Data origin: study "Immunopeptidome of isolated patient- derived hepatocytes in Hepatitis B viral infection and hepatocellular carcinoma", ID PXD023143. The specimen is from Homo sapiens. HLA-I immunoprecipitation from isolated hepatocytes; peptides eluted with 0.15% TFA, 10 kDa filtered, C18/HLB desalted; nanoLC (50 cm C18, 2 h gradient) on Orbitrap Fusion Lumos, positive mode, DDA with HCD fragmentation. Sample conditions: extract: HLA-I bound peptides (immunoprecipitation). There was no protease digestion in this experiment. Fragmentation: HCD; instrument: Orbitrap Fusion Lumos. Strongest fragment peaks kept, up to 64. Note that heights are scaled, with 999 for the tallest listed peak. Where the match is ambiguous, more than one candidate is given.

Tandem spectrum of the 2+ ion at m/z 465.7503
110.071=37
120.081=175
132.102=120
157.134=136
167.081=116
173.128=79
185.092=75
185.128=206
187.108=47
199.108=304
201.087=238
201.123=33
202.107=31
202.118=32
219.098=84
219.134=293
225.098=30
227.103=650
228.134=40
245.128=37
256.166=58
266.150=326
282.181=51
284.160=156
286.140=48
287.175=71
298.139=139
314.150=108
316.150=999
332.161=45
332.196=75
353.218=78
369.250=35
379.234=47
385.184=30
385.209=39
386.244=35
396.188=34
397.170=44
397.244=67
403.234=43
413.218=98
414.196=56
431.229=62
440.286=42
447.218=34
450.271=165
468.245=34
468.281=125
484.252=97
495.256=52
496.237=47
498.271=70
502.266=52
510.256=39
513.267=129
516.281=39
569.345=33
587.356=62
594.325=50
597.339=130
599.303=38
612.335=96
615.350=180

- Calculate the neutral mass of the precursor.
  Take the m/z, subtract 1.00728, multiply what remains by 2, and you get 929.486 Da.

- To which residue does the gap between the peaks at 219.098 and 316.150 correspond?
  A difference of 97.052 is observed; it matches proline (P), residue mass 97.053.

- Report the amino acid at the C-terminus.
  A (alanine).

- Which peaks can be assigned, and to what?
  219.098 -> y2 +EA, 316.150 -> y3 +P, 599.303 -> y6 +PSV, 185.128 -> b2 +IA, 332.196 -> b3 +F, 516.281 -> b5 +PS, 615.350 -> b6 +V, 201.087 -> y2-H2O, 298.139 -> y3-H2O, 498.271 -> b5-H2O, 597.339 -> b6-H2O, 157.134 -> a2, 587.356 -> a6, 266.150 -> int PSV-H2O, 284.160 -> int PSV, 314.150 -> int FPS-H2O, 332.161 -> int FPS, 431.229 -> int FPSV, 510.256 -> int PSVPE, 120.081 -> imm. F

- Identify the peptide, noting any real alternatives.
  IAFPSVPEA
Confidence: almost certain